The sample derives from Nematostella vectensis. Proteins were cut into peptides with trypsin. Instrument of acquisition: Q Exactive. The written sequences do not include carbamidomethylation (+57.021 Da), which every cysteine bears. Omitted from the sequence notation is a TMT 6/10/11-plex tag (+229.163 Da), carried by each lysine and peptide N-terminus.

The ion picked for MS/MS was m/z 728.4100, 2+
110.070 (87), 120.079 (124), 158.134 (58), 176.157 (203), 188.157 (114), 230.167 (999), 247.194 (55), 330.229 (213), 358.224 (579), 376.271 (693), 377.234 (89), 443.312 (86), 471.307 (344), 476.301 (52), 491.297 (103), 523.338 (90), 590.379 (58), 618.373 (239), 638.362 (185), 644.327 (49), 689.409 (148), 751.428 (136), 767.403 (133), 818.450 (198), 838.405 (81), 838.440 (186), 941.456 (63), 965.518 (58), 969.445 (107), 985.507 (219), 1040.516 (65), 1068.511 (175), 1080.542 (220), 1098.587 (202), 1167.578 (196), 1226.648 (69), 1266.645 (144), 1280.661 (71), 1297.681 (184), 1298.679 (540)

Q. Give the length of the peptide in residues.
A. 8 amino acid residues.

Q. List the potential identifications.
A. QLFAQ[Deamidated]FDK (prob. 99%)

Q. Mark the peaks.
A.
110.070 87 ?
120.079 124 immonium F
158.134 58 ?
176.157 203 ?
188.157 114 ?
230.167 999 whole tag
247.194 55 ?
330.229 213 a1
358.224 579 b1
376.271 693 y1
377.234 89 ?
443.312 86 a2
471.307 344 b2
476.301 52 ?
491.297 103 y2
523.338 90 ?
590.379 58 a3
618.373 239 b3
638.362 185 y3
644.327 49 ?
689.409 148 b4
751.428 136 ?
767.403 133 y4
818.450 198 b5
838.405 81 ?
838.440 186 y5
941.456 63 ?
965.518 58 b6
969.445 107 ?
985.507 219 y6
1040.516 65 ?
1068.511 175 ?
1080.542 220 b7
1098.587 202 y7
1167.578 196 ?
1226.648 69 ?
1266.645 144 ?
1280.661 71 ?
1297.681 184 ?
1298.679 540 ?